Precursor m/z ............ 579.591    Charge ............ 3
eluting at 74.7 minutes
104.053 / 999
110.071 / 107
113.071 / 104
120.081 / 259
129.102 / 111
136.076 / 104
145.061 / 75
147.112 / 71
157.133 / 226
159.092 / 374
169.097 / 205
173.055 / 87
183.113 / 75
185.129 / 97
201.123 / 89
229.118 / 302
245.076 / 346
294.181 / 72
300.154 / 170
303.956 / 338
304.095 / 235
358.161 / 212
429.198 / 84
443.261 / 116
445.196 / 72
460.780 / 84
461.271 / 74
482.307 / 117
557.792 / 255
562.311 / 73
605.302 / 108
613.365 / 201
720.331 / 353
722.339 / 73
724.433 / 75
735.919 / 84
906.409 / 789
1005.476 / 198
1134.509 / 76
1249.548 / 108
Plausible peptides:
* DGMALDEVWDSSHFK, 99%
Modifications: none; Theoretical neutral mass: 1735.7512 Da; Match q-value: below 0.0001; Source protein: Obscurin-like protein 1 (Obsl1, D3YYU8); Protein positions: 164-178
Labelled peaks: {"M immonium": 104.053, "y7": 906.409, "W immonium": 159.092, "y6": 720.331, "internal DE": 245.076, "internal LD": 229.118, "F immonium": 120.081, "b3": 304.095, "internal AL-CO": 157.133, "internal LDE": 358.161, "y8": 1005.476, "internal ALD": 300.154, "y1-H2O": 129.102, "y10": 1249.548, "y5": 605.302, "H immonium": 110.071, "internal AL": 185.129, "internal LD-CO": 201.123, "b2": 173.055, "internal ALDE": 429.198, "y9": 1134.509, "a2": 145.061, "y2": 294.181, "y7-NH3²⁺": 445.196, "y1": 147.112}

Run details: The specimen is from Mus musculus. The study seeks RNA-binding proteins that prefer m6A-modified RNA, using a biotinylated RNA bait from a known m6A site in the Dlg4 (PSD-95) mRNA 3'-UTR. Lysates of a mouse hippocampal cell line were pulled down with m6A-RNA, unmodified A-RNA or no RNA, and the eluates were compared by proteomics. Experimental condition: strain: mHippoE-2; material: hippocampal cell line lysate; extract: RNA pulldown, streptavidin-agarose, biotin elution. Proteins were subjected to digestion with trypsin. Instrument of acquisition: Q Exactive HF.